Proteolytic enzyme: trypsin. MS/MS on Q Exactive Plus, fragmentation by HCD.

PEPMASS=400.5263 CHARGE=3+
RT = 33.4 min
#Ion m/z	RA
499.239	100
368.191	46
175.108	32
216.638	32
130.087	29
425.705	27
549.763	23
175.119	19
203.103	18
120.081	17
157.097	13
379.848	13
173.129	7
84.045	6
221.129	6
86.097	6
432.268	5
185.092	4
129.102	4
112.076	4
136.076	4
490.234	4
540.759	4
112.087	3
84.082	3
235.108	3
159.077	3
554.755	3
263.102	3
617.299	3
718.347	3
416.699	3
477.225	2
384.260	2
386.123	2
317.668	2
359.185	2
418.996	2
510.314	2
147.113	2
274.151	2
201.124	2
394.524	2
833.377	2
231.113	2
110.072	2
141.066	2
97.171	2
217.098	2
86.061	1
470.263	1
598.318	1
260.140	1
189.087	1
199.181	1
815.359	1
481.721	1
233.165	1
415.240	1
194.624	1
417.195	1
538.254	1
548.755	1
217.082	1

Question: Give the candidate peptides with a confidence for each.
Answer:
#1 TTFDTSDTRR	0.99

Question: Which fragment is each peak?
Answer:
| m/z | ion |
|---|---|
| 112.087 | imm R-NH3 |
| 120.081 | imm F |
| 175.108 | a2 |
| 175.119 | y1 |
| 185.092 | b2-H2O |
| 189.087 | internal TS |
| 203.103 | b2 |
| 216.638 | y3++ |
| 217.082 | internal DT |
| 235.108 | internal FD-CO |
| 263.102 | internal FD |
| 274.151 | y4++ |
| 317.668 | y5++ |
| 359.185 | y6-H2O++ |
| 368.191 | y6++ |
| 394.524 | prec-H2O+++ |
| 415.240 | y3-NH3 |
| 416.699 | y7-H2O++ |
| 417.195 | y7-NH3++ |
| 425.705 | y7++ |
| 432.268 | y3 |
| 490.234 | y8-H2O++ |
| 499.239 | y8++ |
| 540.759 | y9-H2O++ |
| 549.763 | y9++ |
| 617.299 | y5-NH3 |
| 718.347 | y6-NH3 |
| 833.377 | y7-NH3 |

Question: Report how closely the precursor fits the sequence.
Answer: That is an error of -0.6 ppm, since the calculated m/z is 400.5266.